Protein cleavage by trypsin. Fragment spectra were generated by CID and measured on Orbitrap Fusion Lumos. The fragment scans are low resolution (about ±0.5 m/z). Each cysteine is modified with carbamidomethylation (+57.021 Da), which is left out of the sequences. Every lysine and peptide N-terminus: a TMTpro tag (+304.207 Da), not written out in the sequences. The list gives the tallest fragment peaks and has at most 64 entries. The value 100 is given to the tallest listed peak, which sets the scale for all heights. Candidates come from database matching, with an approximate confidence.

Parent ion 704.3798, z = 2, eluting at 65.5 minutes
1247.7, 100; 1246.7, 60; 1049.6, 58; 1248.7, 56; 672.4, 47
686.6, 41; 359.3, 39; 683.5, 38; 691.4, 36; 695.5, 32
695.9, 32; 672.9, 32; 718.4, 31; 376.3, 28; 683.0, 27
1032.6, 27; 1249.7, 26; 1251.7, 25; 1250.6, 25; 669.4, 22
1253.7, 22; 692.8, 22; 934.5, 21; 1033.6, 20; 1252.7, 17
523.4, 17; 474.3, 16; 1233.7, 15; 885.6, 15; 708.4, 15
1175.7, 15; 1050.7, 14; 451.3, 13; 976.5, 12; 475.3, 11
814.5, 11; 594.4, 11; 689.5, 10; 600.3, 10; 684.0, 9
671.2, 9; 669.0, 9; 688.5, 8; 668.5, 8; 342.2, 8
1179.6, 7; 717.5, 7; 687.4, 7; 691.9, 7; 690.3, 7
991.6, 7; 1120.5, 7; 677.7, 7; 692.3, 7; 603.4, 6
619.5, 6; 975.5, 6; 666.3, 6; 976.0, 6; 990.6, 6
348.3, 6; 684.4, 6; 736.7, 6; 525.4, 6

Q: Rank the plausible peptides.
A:
#1 AFANPEDALR, very strong, 99%

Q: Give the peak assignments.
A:
359.3  y3 +ALR
474.3  y4 +D
603.4  y5 +E
814.5  y7 +NP
885.6  y8 +A
1032.6  y9 +F
376.3  b1 +A
523.4  b2 +F
594.4  b3 +A
708.4  b4 +N
934.5  b6 +PE
1049.6  b7 +D
1120.5  b8 +A
1233.7  b9 +L
691.4  b4-NH3
348.3  a1
695.5  precursor-H2O++
1033.6  y9 isotope
1050.7  b7 isotope

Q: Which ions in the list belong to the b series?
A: b1, b2, b3, b4, b6, b7, b8 and b9.